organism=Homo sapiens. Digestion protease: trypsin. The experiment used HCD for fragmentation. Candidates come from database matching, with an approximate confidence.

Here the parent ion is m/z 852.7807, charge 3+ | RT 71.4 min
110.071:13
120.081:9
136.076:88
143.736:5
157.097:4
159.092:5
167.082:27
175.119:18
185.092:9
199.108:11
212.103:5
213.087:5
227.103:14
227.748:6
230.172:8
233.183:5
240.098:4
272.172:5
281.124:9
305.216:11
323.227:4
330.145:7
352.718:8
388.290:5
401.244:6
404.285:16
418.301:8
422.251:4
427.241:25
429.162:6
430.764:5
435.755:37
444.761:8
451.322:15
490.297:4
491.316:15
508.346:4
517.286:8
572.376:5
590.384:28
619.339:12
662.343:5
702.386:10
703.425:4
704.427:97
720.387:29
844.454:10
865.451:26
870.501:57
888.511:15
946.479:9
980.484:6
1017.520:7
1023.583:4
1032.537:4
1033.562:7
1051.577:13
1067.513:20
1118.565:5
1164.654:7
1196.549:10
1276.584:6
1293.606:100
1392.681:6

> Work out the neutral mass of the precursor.
From (m/z − 1.00728) × 3 we get 2555.320 Da.

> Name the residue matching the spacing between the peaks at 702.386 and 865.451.
Difference 163.065, in line with tyrosine (Y) (residue mass 163.063).

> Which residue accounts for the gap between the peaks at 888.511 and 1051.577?
The difference is 163.066, which corresponds to tyrosine (Y), residue mass 163.063.

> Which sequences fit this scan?
(+304.21)-VSVNPSYLVPESDYTNNVVR (high)

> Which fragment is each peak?
y1+ (175.12) | y6+ (702.39) | y7+ (865.45) | y8+ (980.48) | y9+ (1067.51) | y10+ (1196.55) | y11+ (1293.61) | y12+ (1392.68) | b1+ (404.29) | b2+ (491.32) | b3+ (590.38) | b4+ (704.43) | b6+ (888.51) | b7+ (1051.58) | b8+ (1164.65) | y11-NH3+ (1276.58) | b3-H2O+ (572.38) | b6-H2O+ (870.50) | b7-H2O+ (1033.56) | a7+ (1023.58) | int PS-CO (157.10) | int PS-H2O (167.08) | int PS (185.09) | int PE-CO (199.11) | int NP (212.10) | int PE (227.10) | int PESD (429.16) | Imm-Y (136.08) | tag ion (305.22)